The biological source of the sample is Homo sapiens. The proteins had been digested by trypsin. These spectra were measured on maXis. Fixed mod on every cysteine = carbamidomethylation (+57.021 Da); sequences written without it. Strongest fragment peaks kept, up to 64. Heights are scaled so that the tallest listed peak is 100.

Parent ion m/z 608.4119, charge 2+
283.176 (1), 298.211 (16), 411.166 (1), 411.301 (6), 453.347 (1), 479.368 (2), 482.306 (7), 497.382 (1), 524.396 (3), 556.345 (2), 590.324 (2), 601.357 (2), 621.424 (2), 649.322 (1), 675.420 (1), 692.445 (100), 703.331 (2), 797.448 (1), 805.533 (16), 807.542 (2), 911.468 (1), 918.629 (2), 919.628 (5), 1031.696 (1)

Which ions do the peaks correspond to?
{"482.306": "y4", "692.445": "y6 +PL", "805.533": "y7 +L", "918.629": "y8 +L", "1031.696": "y9 +L", "298.211": "b3 +ALL", "411.301": "b4 +L", "621.424": "b6 +LP", "675.420": "y6-NH3"}

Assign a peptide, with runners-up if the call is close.
ALLLLPLPLPR
How sure: 0.99